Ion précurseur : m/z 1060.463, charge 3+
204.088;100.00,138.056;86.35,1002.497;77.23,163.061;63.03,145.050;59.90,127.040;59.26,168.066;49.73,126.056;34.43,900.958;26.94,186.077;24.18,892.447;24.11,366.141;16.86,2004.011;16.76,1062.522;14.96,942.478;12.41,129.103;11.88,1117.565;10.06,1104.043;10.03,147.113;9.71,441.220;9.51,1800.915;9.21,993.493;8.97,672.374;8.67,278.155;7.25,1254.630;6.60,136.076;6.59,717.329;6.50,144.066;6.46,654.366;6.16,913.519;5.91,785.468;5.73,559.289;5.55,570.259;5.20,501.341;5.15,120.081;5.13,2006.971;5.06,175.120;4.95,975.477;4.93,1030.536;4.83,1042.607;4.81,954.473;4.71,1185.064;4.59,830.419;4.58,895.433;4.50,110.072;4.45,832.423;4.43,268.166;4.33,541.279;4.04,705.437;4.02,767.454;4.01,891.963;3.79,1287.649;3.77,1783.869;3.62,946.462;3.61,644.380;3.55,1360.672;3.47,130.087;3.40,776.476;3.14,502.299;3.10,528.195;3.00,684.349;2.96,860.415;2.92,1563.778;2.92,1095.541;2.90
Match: LTAFN[Glycan:HexNAc2Hex6]HSSLLFEYMK (confidence 0.90)
Molecular formula: C136H211N21O63S | Monoisotopic mass: 3178.3673 Da
Labelled peaks: 110.072 = H immonium; 120.081 = F immonium; 129.103 = y1-H2O; 130.087 = y1-NH3; 136.076 = Y immonium; 138.056 = HexNAc fragment; 144.066 = HexNAc fragment; 147.113 = y1; 168.066 = HexNAc-2H2O; 186.077 = HexNAc-H2O; 204.088 = HexNAc; 268.166 = b3-H2O; 278.155 = y2; 366.141 = HexHexNAc; 441.220 = y3; 528.195 = Hex2HexNAc; 559.289 = y9^2+; 570.259 = y4; 684.349 = b6; 717.329 = y5; 830.419 = y6; 900.958 = Y0^2+; 954.473 = b9-NH3; 1002.497 = Y1^2+; 1030.536 = y8; 1104.043 = Y2^2+; 1117.565 = y9; 1185.064 = Y3^2+; 1254.630 = y10; 1800.915 = Y0; 2004.011 = Y1

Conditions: Digestion was done with trypsin. Dissociation method: HCD.